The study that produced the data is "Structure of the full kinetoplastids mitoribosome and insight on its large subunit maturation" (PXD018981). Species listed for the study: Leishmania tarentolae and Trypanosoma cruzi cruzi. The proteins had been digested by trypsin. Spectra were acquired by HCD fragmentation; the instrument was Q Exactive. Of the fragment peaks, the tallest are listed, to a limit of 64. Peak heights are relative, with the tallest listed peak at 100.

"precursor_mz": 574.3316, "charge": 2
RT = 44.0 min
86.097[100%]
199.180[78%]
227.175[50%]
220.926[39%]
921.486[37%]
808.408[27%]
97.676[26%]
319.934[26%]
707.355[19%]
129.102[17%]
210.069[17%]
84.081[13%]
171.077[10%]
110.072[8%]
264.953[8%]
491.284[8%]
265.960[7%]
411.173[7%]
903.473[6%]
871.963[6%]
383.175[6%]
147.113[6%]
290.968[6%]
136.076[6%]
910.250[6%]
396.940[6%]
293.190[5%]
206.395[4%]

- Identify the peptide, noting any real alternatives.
  LLLTSETKDK
Probability correct: 0.99
Close rivals: n/a

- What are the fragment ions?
    84.081 K-NH3 immonium
  86.097 L/I immonium
  129.102 y1-H2O
  147.113 y1
  199.180 a2
  227.175 b2
  491.284 y4
  707.355 y6
  808.408 y7
  903.473 y8-H2O
  921.486 y8

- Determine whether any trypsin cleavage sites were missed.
  The peptide has 1, after K8.